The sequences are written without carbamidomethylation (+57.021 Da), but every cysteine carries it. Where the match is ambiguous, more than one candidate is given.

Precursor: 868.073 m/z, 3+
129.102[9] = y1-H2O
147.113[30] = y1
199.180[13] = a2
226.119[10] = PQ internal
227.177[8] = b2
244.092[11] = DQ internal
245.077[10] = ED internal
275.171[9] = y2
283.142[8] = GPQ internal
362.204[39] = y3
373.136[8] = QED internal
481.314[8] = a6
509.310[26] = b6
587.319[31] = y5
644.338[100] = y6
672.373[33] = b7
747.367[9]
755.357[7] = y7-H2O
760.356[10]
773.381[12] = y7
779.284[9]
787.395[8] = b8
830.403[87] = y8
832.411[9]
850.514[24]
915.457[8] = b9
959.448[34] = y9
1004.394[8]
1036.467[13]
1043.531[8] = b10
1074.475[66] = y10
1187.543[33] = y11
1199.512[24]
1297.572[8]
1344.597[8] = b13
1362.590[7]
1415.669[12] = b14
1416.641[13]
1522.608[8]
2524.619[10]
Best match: ILGGPAYDQQEDGALDEGEGPQSQK (confidence 0.99)
Mods: none | Elemental formula: C109H168N30O44 | Explained intensity: 81% | Cleavages seen: 17 of 24 | Observed mass: 2601.197 Da

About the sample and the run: Species sampled: Homo sapiens. Sample conditions: strain: HEK293T; material: cells; method: Q Exactive, data-dependent MS/MS. Enzyme used for proteolysis: trypsin. Dissociation method: HCD.